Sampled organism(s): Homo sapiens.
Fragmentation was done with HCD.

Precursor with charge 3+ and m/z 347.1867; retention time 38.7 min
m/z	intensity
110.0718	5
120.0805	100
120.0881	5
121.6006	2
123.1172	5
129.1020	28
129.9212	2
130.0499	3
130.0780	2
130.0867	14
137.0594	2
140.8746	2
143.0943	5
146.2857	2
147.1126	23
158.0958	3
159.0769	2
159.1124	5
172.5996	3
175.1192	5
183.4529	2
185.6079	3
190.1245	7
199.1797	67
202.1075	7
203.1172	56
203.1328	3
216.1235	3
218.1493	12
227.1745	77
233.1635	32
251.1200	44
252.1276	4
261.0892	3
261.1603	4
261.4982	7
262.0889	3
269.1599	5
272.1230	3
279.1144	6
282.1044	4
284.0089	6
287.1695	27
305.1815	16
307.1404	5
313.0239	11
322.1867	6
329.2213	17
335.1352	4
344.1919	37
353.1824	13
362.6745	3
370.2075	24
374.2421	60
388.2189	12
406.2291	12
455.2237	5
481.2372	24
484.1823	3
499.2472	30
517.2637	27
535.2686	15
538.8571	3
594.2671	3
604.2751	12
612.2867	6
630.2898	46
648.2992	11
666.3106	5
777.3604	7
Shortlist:
- LLFMETSAK (50%)
- LIFMETSAK (50%)
I/L variants: identical fragment masses.
Observed mass: 1038.538 Da
Assigned peaks for the leading candidate: y1 at 147.1126 | y2 at 218.1493 | y3 at 305.1815 | y4 at 406.2291 | y5 at 535.2686 | y6 at 666.3106 | b2 at 227.1745 | b3 at 374.2421 | y1-H2O at 129.1020 | y1-NH3 at 130.0867 | y3-H2O at 287.1695 | y4-H2O at 388.2189 | y5-H2O at 517.2637 | y6-H2O at 648.2992 | y8-NH3(2+) at 455.2237 | a2 at 199.1797 | internal-SA at 159.0769 | internal-LF-CO at 233.1635 | internal-FM-CO at 251.1200 | internal-ME at 261.0892 | internal-LF at 261.1603 | internal-FM at 279.1144 | imm. F at 120.0805